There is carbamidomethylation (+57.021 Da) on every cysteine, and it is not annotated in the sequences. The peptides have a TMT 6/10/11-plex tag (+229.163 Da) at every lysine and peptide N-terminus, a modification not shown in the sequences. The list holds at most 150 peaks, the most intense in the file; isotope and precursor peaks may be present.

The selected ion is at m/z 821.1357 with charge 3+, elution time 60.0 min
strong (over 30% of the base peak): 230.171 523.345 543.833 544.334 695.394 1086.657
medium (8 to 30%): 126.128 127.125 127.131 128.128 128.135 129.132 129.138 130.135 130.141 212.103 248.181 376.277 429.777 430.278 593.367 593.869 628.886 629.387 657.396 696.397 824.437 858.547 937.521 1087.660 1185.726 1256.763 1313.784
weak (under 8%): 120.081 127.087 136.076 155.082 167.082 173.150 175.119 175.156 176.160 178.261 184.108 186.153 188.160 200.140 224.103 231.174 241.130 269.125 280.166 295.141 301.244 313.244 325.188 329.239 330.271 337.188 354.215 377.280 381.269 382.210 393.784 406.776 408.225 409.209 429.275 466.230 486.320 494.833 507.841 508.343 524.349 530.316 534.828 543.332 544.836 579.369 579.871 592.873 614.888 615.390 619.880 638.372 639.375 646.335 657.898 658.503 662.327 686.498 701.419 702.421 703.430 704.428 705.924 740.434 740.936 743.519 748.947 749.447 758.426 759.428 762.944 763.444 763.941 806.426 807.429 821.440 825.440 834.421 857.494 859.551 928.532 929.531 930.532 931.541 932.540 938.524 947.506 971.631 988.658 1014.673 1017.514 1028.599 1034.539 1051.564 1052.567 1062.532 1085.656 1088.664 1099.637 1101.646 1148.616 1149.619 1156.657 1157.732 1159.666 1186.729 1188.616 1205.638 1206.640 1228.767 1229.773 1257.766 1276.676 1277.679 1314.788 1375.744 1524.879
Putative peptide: VKGDLDVAGPNLEGDFK (99%)
Modifications: only the fixed ones
Mass error: +0.8 ppm
Bond coverage: 16 of 16
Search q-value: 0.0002
Matched peaks:
376.277,y(1)
523.345,y(2)
638.372,y(3)
695.394,y(4)
824.437,y(5)
937.521,y(6)
1051.564,y(7)
1148.616,y(8)
1205.638,y(9)
1276.676,y(10)
1375.744,y(11)
329.239,b(1)
686.498,b(2)
743.519,b(3)
858.547,b(4)
429.777,b(4)^2
971.631,b(5)
486.320,b(5)^2
1086.657,b(6)
543.833,b(6)^2
1185.726,b(7)
593.367,b(7)^2
1256.763,b(8)
628.886,b(8)^2
1313.784,b(9)
657.396,b(9)^2
705.924,b(10)^2
1524.879,b(11)
762.944,b(11)^2
806.426,y(5)-H2O
1034.539,y(7)-NH3
1188.616,y(9)-NH3
534.828,b(6)-H2O^2
619.880,b(8)-H2O^2
301.244,a(1)
658.503,a(2)
1157.732,a(7)
1228.767,a(8)
127.087,GP-CO internal
155.082,GP internal
184.108,PN-CO internal
212.103,PN internal
269.125,GPN internal
325.188,PNL internal
382.210,GPNL internal
530.316,KGD internal
120.081,imm(F)
230.171,whole tag
126.128,tag reporter
127.125,tag reporter
127.131,tag reporter
128.128,tag reporter
128.135,tag reporter
129.132,tag reporter
129.138,tag reporter
130.135,tag reporter
130.141,tag reporter
231.174,whole tag 13C
377.280,y(1) 13C
430.278,b(4)^2 13C
524.349,y(2) 13C
544.334,b(6)^2 13C
544.836,b(6)^2 13C2
593.869,b(7)^2 13C
629.387,b(8)^2 13C
639.375,y(3) 13C
657.898,b(9)^2 13C
696.397,y(4) 13C
763.444,b(11)^2 13C
763.941,b(11)^2 13C2
807.429,y(5)-H2O 13C
825.440,y(5) 13C
859.551,b(4) 13C
938.524,y(6) 13C
1052.567,y(7) 13C
1087.660,b(6) 13C
1088.664,b(6) 13C2
1149.619,y(8) 13C
1186.729,b(7) 13C
1206.640,y(9) 13C
1229.773,a(8) 13C
1257.766,b(8) 13C
1277.679,y(10) 13C
1314.788,b(9) 13C

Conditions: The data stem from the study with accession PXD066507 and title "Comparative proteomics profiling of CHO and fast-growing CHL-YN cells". The sample is from Cricetulus griseus. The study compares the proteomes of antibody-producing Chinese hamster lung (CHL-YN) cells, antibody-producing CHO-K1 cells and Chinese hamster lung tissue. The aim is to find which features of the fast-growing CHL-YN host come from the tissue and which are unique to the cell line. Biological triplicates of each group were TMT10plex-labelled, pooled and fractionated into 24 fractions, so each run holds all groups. The sample: tmt channels: CHO-K1-IgG cells, CHL-YN-IgG cells, lung tissue (triplicates); fraction: 12. enzyme=trypsin. The mass spectrometer used was Orbitrap Fusion Lumos, with HCD as the fragmentation method.